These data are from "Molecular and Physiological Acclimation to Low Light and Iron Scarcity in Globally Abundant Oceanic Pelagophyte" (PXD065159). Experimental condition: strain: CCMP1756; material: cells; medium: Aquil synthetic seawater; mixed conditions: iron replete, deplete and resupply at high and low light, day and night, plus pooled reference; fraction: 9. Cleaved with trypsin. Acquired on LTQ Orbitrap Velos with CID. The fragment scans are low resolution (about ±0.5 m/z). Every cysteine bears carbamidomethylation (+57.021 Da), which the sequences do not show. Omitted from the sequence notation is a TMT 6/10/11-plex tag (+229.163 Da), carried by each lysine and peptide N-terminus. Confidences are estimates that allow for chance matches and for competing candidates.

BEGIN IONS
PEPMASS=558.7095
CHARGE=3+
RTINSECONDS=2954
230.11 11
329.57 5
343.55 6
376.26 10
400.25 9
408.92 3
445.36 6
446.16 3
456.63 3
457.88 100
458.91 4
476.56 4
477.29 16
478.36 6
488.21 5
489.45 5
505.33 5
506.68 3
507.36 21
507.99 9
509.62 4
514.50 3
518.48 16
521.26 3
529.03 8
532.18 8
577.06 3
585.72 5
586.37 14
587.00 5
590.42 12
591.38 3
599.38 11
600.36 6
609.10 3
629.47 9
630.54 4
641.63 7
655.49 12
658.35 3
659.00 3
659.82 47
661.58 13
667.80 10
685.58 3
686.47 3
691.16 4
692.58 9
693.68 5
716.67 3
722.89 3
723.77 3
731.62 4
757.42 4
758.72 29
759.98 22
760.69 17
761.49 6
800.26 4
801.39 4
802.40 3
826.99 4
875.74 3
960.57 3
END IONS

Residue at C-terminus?
K, that is, lysine.

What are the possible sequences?
1. KVLDVAITK, 99%

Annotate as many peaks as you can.
376.26 y1+ | 400.25 b3++ | 457.88 b4++ | 477.29 y2+ | 478.36 y2+ isotope | 507.36 b5++ | 590.42 y3+ | 591.38 y3+ isotope | 599.38 b7++ | 661.58 y4+

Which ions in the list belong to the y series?
y1, y2, y3 and y4.

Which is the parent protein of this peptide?
histidine--tRNA ligase (PECAL_1P04300, A0A8J2S4E3), residues 262 to 270.

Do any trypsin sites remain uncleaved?
Cleavage was missed after K1, for a total of 1.

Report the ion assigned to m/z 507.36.
m/z 507.36 is labelled b5++, which refers to the first 5 residues (KVLDV), charge 2+.